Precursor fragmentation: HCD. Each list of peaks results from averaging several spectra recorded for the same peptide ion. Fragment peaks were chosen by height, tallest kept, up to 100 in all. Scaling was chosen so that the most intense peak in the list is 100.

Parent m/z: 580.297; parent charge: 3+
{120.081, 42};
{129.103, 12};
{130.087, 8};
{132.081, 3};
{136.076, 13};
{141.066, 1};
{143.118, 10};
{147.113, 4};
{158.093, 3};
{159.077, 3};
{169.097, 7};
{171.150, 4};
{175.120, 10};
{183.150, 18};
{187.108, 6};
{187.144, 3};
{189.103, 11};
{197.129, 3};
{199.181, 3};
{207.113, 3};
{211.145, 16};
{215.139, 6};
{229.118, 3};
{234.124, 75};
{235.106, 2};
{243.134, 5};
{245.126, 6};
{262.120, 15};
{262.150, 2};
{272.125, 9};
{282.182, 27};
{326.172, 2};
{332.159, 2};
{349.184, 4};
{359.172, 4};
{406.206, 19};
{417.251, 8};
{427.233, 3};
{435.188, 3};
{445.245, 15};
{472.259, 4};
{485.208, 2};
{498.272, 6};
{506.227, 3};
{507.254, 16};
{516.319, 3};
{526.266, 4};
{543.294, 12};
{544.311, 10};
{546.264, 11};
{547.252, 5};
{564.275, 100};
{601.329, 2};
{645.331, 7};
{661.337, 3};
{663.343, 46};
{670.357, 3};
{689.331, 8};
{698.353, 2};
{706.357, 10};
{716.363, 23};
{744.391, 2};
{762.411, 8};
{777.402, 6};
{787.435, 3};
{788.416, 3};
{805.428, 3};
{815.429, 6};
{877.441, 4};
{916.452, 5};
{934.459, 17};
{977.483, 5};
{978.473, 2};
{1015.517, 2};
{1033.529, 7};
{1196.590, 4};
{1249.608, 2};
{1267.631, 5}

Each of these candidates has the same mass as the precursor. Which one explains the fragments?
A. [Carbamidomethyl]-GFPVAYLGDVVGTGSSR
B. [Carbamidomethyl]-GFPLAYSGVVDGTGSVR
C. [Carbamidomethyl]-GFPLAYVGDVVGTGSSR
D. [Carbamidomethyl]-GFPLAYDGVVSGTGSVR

Option: C; peptide: [Carbamidomethyl]-GFPLAYVGDVVGTGSSR.

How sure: 99%
Peaks accounted for: y1 (175.120), y2 (262.150), y3 (349.184), y4 (406.206), y5 (507.254), y6 (564.275), y7 (663.343), y8 (762.411), y9 (877.441), y10 (934.459), y11 (1033.529), y12 (1196.590), y13 (1267.631), b2 (262.120), b3 (359.172), b4 (472.259), b5 (543.294), b6 (706.357), b7 (805.428), b9 (977.483), y1-NH3 (158.093), y2-NH3 (245.126), y3-NH3 (332.159), y6-H2O (546.264), y6-NH3 (547.252), y7-H2O (645.331), y10-H2O (916.452), y11-H2O (1015.517), a2 (234.124), internal GT-H2O (141.066), internal GT (159.077), internal PL-CO (183.150), internal AY-CO (207.113), internal PL (211.145), internal AY (235.106), internal VGD (272.125), internal PLA (282.182), internal YVGD (435.188), internal PLAY (445.245), internal PLAYV (544.311), internal PLAYVG (601.329), Imm-F (120.081), Imm-Y (136.076), b9 iso1 (978.473)